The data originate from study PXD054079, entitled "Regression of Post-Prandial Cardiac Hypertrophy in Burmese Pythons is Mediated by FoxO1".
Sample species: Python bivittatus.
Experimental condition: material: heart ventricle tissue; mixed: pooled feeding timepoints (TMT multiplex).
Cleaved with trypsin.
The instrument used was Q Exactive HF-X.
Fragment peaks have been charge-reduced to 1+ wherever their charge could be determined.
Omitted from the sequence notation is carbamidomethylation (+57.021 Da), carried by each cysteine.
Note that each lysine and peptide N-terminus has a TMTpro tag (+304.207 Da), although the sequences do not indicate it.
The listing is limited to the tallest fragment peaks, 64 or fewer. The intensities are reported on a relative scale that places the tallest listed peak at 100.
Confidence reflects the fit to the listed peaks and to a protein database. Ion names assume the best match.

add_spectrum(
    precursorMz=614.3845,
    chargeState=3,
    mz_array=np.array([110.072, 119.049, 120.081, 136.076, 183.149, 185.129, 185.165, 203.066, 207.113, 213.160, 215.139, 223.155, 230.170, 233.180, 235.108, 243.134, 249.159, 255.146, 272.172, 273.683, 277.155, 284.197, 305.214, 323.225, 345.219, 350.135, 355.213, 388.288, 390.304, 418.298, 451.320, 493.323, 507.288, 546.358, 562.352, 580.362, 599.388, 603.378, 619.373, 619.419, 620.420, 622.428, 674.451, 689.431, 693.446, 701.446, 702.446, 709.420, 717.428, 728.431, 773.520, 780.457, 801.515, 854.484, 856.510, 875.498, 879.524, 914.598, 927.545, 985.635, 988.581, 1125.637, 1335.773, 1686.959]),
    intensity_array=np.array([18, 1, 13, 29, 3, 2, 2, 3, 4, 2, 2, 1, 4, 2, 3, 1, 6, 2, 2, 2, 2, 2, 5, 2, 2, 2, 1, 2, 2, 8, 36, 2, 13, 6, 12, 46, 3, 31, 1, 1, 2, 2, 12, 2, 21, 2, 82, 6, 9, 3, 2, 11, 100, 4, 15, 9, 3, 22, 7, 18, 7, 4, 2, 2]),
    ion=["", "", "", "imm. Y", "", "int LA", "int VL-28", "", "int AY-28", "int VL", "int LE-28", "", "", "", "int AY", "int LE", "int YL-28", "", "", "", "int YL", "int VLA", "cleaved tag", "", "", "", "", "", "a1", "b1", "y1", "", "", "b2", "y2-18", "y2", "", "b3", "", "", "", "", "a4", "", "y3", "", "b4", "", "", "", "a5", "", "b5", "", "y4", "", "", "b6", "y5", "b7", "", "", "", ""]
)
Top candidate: LQGVVLAYLEK
Estimated confidence: 0.99
Modifications: only the fixed ones
Formula: C74[13C]14H147N15[15N]4O22
Monoisotopic mass: 1840.1319 Da
Precursor error: -0.1 ppm
Intensity explained: 77%
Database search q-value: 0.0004
Protein's organism: Python bivittatus